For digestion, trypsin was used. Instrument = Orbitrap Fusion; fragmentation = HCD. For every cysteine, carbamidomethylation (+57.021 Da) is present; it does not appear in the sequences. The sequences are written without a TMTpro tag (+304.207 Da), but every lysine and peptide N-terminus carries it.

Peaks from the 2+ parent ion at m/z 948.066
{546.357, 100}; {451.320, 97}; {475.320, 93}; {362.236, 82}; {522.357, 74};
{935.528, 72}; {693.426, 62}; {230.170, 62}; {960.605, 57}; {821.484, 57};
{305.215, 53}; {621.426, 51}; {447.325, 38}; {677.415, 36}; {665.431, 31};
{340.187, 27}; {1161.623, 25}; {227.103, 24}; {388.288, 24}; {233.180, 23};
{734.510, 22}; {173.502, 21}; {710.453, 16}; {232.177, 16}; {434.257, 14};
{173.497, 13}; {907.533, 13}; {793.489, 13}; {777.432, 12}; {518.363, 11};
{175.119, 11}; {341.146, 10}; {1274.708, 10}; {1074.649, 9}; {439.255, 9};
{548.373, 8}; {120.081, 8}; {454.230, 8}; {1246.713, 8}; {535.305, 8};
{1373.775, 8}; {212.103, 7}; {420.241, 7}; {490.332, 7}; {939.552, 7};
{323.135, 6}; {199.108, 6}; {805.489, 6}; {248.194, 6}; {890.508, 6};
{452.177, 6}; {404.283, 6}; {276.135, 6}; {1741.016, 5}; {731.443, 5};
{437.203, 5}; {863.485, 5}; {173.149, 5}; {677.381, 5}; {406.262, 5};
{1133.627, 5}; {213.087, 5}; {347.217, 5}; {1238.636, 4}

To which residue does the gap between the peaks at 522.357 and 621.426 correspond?
The gap amounts to 99.069; the matching residue is valine (V) at residue mass 99.068.

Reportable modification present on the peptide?
Modifications to report: none.

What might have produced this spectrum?
GIAFQNPEIVAK - high, 99%

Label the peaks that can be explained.
546.36 [b3] | 451.32 [y1] | 475.32 [b2] | 362.24 [b1] | 522.36 [y2] | 935.53 [b6] | 693.43 [b4] | 960.61 [y6] | 821.48 [b5] | 305.22 [intact tag] | 621.43 [y3] | 447.33 [a2] | 665.43 [a4] | 340.19 [int PEI] | 1161.62 [b8] | 227.10 [int PE] | 734.51 [y4] | 907.53 [a6] | 793.49 [a5] | 518.36 [a3] | 341.15 [int NPE] | 1274.71 [b9] | 1074.65 [y7] | 439.26 [int PEIV] | 120.08 [F immonium] | 454.23 [int NPEI] | 1246.71 [a9] | 1373.78 [b10] | 212.10 [int NP] | 939.55 [parent-NH3++] | 323.14 [int NPE-H2O] | 199.11 [int PE-CO] | 276.14 [int FQ] | 1133.63 [a8]

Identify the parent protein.
Laminin subunit alpha 2 (Lama2, A0A8I5ZPP7), residues 1296 to 1307 (not unique: other genes encoding it, 1).

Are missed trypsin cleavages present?
No site was missed.

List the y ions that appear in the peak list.
y1, y2, y3, y4, y6 and y7.

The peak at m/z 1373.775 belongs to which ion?
That's b10 at m/z 1373.775, in other words the first 10 residues (GIAFQNPEIV), charge 1+.